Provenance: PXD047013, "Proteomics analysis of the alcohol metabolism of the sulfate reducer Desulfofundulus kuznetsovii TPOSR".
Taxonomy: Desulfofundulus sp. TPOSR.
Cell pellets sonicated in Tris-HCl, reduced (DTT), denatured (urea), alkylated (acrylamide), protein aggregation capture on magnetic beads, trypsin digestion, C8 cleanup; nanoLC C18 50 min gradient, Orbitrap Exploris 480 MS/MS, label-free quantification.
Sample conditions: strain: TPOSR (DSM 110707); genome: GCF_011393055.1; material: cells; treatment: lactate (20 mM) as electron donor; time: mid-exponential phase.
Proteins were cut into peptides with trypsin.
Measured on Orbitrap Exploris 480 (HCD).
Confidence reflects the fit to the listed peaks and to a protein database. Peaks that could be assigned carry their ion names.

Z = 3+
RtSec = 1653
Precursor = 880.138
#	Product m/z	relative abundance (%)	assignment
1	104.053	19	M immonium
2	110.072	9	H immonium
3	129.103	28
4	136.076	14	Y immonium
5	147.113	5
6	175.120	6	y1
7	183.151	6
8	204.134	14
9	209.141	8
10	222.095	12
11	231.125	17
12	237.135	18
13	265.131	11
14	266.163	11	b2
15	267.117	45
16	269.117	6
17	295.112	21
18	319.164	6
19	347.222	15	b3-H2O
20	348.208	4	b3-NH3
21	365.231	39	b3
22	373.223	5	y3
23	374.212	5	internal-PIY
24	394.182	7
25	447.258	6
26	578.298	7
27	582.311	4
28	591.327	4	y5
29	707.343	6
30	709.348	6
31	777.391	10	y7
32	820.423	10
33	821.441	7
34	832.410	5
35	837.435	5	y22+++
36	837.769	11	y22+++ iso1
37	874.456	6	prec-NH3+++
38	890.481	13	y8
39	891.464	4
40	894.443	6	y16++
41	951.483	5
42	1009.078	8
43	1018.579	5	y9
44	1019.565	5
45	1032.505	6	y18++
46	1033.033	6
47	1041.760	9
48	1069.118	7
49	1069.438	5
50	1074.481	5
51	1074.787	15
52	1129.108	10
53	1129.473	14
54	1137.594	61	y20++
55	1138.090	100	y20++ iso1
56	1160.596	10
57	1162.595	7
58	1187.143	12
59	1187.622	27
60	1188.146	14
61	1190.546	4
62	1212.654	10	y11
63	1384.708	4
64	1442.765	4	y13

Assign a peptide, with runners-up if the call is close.
KHVPIYITEDMVGHKLGEFAPTR
Probability correct: 99%